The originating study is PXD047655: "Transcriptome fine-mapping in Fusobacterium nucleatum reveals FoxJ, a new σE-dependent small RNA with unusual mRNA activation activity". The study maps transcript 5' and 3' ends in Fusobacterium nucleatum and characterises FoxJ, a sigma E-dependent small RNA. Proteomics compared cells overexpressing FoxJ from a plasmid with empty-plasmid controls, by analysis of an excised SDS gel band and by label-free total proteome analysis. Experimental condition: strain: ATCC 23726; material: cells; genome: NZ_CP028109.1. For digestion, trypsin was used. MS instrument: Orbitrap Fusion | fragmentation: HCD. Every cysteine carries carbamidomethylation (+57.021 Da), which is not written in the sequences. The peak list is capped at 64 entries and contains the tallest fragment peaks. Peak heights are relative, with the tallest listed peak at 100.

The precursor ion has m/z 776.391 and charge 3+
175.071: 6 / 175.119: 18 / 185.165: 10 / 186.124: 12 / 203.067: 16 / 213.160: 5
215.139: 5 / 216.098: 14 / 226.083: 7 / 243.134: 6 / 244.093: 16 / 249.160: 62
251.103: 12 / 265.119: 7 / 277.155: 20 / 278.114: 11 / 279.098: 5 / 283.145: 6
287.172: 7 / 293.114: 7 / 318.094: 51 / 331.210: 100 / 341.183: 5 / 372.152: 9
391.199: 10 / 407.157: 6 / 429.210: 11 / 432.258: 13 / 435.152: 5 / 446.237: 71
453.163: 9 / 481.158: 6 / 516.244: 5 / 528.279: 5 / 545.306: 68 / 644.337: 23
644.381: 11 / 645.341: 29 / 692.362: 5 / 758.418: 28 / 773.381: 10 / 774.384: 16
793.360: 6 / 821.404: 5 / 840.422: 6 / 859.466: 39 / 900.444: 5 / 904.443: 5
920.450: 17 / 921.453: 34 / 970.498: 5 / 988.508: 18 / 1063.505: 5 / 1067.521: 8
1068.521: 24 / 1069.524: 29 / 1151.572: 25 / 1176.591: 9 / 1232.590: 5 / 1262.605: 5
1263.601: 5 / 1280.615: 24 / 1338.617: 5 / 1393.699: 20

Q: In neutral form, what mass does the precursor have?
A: Evaluating 3 × (m/z − 1.00728) gives 2326.151 Da.

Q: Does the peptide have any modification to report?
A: Yes, record deamidation on N17.

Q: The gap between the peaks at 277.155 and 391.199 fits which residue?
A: Gap of 114.044 observed, consistent with residue mass 114.043 for asparagine (N).

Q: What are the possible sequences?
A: LYNEQTGKLEYETNVVN[+0.9840]GVR
Confidence: 0.98

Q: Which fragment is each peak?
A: 175.119 -> y1, 331.210 -> y3, 446.237 -> y4, 545.306 -> y5, 758.418 -> y7, 859.466 -> y8, 988.508 -> y9, 1151.572 -> y10, 1280.615 -> y11, 1393.699 -> y12, 277.155 -> b2, 391.199 -> b3, 1176.591 -> b10, 429.210 -> y4-NH3, 528.279 -> y5-NH3, 970.498 -> y9-H2O, 1262.605 -> y11-H2O, 1068.521 -> b19-NH3++, 249.160 -> a2, 186.124 -> int(GK), 215.139 -> int(LE-CO), 216.098 -> int(TN), 226.083 -> int(NE-H2O), 243.134 -> int(LE), 244.093 -> int(NE), 265.119 -> int(EY-CO), 278.114 -> int(YN), 287.172 -> int(TGK), 293.114 -> int(EY), 372.152 -> int(NEQ), 407.157 -> int(YNE), 1263.601 -> y11-H2O M+1

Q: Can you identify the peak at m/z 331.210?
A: Assignment for m/z 331.210: y3, i.e. the last 3 residues (GVR), charge 1+.

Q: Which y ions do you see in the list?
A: y1, y3, y4, y5, y7, y8, y9, y10, y11 and y12.